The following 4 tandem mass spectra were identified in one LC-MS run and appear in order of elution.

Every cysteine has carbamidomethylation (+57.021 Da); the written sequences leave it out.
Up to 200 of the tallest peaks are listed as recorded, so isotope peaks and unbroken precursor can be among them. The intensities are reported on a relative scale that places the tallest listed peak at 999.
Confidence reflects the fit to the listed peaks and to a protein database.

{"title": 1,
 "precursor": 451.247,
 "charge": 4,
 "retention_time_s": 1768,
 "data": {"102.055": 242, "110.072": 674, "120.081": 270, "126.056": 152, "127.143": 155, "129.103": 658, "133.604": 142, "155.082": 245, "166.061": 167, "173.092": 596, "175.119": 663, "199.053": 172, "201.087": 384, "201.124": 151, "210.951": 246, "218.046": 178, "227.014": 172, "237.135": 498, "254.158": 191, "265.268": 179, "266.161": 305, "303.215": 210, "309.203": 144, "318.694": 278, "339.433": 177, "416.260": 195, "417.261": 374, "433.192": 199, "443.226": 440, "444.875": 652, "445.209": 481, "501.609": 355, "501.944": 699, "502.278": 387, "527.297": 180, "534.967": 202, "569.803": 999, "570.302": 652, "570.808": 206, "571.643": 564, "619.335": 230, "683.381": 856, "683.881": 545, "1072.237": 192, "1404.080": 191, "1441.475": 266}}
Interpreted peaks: 175.12: y_1; 416.26: y_3; 443.23: y_7^2; 569.80: y_9^2; 619.34: y_10^2; 683.38: y_11^2; 501.61: y_12^3; 201.09: b_2; 527.30: y_4-H2O; 173.09: a_2; 237.14: internal VH; 266.16: internal HK; 102.06: immonium E; 110.07: immonium H; 570.30: y_9^2 isotope; 570.81: y_9^2 2nd isotope; 683.88: y_11^2 isotope
Potential peptides: {"AEVHKVPRPENEQLR": "99%"}
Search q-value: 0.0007
Organism: Mus musculus
Observed mass: 1800.959 Da

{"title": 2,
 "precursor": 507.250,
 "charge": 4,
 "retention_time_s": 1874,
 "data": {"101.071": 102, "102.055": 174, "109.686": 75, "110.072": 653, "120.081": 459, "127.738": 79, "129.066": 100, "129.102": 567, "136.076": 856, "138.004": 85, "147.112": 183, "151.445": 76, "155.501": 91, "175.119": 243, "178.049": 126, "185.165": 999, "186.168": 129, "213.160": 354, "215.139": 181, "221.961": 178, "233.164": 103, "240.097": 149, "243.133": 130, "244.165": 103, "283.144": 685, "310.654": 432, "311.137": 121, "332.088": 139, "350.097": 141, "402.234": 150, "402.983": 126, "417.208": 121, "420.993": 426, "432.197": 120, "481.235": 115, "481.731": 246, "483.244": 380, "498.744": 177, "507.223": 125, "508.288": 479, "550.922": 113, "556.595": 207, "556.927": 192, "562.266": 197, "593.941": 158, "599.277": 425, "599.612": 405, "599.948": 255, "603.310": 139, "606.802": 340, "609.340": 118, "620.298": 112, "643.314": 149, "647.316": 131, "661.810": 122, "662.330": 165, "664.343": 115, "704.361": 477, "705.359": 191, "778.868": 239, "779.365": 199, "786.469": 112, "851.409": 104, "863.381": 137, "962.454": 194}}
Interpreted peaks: 175.12: y_1; 483.24: y_4; 620.30: y_5; 310.65: y_5^2; 863.38: y_7; 432.20: y_7^2; 962.45: y_8; 481.73: y_8^2; 606.80: y_10^2; 481.24: y_12^3; 778.87: y_13^2; 562.27: y_14^3; 213.16: b_2; 185.17: a_2; 101.07: immonium Q; 102.06: immonium E; 110.07: immonium H; 186.17: a_2 isotope; 779.37: y_13^2 isotope
Potential peptides: {"VLEQDTQHIVNEHGHNR": "99%"}
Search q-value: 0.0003
Observed mass: 2024.971 Da

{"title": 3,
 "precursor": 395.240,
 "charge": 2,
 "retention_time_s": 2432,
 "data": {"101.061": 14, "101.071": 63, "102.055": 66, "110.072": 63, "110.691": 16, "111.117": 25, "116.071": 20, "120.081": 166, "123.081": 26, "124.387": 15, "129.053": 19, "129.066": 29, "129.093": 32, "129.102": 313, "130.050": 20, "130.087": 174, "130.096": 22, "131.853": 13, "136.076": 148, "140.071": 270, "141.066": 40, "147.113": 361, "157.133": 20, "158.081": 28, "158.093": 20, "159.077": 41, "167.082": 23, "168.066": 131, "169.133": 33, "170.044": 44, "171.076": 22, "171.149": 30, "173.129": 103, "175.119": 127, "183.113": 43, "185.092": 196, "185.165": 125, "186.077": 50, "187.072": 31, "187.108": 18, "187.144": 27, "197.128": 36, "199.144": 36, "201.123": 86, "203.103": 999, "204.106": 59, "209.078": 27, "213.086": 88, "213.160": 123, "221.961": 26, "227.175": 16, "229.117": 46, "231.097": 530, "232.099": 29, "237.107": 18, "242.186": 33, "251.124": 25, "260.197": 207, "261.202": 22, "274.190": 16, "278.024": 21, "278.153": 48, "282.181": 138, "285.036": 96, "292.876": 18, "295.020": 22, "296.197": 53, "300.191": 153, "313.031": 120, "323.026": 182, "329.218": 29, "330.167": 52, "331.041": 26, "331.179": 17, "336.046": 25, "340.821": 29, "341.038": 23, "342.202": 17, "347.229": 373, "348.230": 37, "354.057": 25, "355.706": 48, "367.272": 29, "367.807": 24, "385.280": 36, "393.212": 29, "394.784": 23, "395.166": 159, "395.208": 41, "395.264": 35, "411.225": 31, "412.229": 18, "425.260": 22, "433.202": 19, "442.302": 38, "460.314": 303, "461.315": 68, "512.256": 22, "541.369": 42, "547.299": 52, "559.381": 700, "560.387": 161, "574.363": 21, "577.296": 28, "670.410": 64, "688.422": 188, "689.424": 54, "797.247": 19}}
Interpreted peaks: 147.11: y_1; 260.20: y_2; 347.23: y_3; 460.31: y_4; 559.38: y_5; 688.42: y_6; 231.10: b_2; 330.17: b_3; 129.10: y_1-H2O; 130.09: y_1-NH3; 242.19: y_2-H2O; 329.22: y_3-H2O; 442.30: y_4-H2O; 541.37: y_5-H2O; 670.41: y_6-H2O; 213.09: b_2-H2O; 203.10: a_2; 173.13: internal LS-CO; 183.11: internal LS-H2O; 185.17: internal VL-CO; 201.12: internal LS; 213.16: internal VL; 229.12: internal EV; 282.18: internal VLS-H2O; 300.19: internal VLS; 342.20: internal EVL; 102.06: immonium E; 204.11: a_2 isotope; 232.10: b_2 isotope; 261.20: y_2 isotope; 348.23: y_3 isotope; 461.32: y_4 isotope; 560.39: y_5 isotope; 689.42: y_6 isotope
Potential peptides: {"TEVLSLK": "99%"}
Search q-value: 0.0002
Organism: Mus musculus
Observed mass: 788.465 Da

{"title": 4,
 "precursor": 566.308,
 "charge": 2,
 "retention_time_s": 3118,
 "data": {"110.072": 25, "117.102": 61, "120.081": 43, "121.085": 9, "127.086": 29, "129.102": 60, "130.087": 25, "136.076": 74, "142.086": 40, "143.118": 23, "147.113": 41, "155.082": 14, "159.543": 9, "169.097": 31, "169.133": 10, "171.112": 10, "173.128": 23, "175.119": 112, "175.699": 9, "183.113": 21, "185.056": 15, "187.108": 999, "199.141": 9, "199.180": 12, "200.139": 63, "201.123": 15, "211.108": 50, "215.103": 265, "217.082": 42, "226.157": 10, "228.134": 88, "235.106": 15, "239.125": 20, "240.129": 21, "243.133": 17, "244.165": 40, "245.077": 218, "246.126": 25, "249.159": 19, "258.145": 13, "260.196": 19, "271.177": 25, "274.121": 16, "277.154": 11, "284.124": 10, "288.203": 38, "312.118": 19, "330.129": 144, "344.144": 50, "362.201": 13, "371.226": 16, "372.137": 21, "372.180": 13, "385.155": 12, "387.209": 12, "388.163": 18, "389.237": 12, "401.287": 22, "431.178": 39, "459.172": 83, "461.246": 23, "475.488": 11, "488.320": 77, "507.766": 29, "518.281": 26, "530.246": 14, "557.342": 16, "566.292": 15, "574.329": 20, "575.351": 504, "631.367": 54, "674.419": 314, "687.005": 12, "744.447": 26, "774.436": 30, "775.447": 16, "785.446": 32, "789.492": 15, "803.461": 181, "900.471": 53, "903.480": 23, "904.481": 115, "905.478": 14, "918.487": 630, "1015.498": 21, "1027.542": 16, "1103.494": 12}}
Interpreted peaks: 147.11: y_1; 260.20: y_2; 389.24: y_3; 518.28: y_4; 631.37: y_5; 744.45: y_6; 904.48: y_7; 228.13: b_2; 388.16: b_3; 129.10: y_1-H2O; 130.09: y_1-NH3; 371.23: y_3-H2O; 1015.50: y_8-NH3; 507.77: y_8-H2O^2; 211.11: b_2-NH3; 200.14: a_2; 905.48: y_7 isotope
Potential peptides: {"VQCILEELK": "90%"}
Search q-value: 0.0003
Organism: Mus musculus
Observed mass: 1130.601 Da
Likely co-fragmented peptide: DVDEVSSLLR (2+, m/z 566.80): 175.12: y_1; 215.10: b_2; 288.20: y_2; 330.13: b_3; 401.29: y_3; 459.17: b_4; 488.32: y_4; 575.35: y_5; 674.42: y_6; 803.46: y_7; 918.49: y_8

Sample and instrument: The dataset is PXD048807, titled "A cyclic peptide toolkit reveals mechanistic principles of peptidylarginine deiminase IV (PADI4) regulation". organism=Mus musculus. Recorded for this sample: strain: E14 mouse embryonic stem cells; material: cell lysate; genotype: stable expression of human PADI4; extract: cyclic peptide pull-down. Enzyme: trypsin. Instrument = Q Exactive; fragmentation = HCD.